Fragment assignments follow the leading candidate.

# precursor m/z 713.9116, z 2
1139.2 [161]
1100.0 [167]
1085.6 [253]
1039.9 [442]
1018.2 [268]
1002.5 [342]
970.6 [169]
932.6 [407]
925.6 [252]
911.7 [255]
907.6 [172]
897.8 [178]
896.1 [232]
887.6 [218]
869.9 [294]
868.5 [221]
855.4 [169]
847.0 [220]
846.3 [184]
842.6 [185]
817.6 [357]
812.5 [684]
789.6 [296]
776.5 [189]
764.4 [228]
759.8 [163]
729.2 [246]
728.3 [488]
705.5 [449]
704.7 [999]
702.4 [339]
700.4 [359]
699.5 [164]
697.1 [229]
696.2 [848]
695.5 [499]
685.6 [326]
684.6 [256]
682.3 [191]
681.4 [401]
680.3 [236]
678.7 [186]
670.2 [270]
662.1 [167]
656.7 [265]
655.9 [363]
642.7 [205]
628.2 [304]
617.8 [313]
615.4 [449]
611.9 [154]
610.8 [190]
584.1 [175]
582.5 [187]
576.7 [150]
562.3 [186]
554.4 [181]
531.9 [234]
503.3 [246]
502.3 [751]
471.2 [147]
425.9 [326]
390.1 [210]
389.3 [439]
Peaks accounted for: y3 +VDR = 389.3; y4 +L = 502.3; y5 +L = 615.4; y6 +L = 728.3; y8 +EL = 970.6; y9 +D = 1085.6; b6 = 699.5; b7 +L = 812.5; b8 +L = 925.6; b6-H2O = 681.4; b8-H2O = 907.6; parent-H2O 2+ = 704.7; y4 isotope = 503.3; b6-H2O isotope = 682.3; y6 isotope = 729.2
Suggested sequence: ELVDELLLLVDR
Est. probability: 99%
Runners-up: none
Modifications: none
Molecular formula: C64H111N15O21
Calculated monoisotopic mass: 1425.8079 Da
Bonds covered: 6 of 11
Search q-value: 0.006
Measured neutral mass: 1425.809 Da
Order not fixed by the main ion series: E1-V3, E5-L6, V10-R12

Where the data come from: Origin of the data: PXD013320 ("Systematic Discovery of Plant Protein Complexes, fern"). This sample is of Ceratopteris richardii origin. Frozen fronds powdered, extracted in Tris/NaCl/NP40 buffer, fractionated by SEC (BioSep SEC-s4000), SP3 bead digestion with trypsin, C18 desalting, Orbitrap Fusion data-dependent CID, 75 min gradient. Sample conditions: run type: fraction series; material: frond extract; extract: native extract, size exclusion chromatography. Protease used: trypsin. The data come from Orbitrap Fusion. Fragment masses are of low resolution, good to about 0.5 m/z.